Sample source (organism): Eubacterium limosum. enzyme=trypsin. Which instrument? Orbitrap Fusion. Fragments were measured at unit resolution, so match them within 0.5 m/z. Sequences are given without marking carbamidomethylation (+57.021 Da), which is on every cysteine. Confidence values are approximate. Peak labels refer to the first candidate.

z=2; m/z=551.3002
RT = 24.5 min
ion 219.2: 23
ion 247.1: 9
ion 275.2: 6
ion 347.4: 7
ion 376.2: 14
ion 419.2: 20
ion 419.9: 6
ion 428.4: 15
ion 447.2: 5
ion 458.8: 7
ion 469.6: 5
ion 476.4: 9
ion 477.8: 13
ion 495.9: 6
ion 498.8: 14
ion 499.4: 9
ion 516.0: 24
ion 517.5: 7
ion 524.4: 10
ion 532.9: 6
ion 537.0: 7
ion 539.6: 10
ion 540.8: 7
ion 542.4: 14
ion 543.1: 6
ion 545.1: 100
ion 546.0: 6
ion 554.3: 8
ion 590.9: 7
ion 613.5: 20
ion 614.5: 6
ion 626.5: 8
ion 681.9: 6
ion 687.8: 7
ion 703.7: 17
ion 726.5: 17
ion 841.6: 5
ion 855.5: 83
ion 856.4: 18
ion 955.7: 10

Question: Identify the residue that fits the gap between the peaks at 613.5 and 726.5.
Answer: Taking the difference yields 113.0, in agreement with leucine or isoleucine (L/I), residue mass 113.1.

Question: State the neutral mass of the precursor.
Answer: The value is 1100.586 Da, the product of (m/z − 1.00728) and 2.

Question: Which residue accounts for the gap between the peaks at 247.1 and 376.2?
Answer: The gap is 129.1, which matches glutamate (E), residue mass 129.0.

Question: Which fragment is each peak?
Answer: 347.4: y3+ | 476.4: y4+ | 613.5: y5+ | 726.5: y6+ | 855.5: y7+ | 428.4: y7++ | 477.8: y8++ | 247.1: b2+ | 376.2: b3+ | 626.5: b5+ | 955.7: b8+ | 219.2: a2+ | 542.4: p-H2O++ | 614.5: y5+ M+1 | 856.4: y7+ M+1

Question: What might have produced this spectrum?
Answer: FVELHESLK
Confidence: 0.99
Also possible: none

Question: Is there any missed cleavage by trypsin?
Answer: Missed cleavages: none.

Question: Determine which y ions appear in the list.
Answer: y3, y4, y5, y6, y7 and y8.

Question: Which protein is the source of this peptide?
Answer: Exopolyphosphatase (B2M23_02025, A0AAC9QRM2), residues 283 to 291.

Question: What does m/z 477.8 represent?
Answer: m/z 477.8: y8++, the last 8 residues (VELHESLK), charge 2+.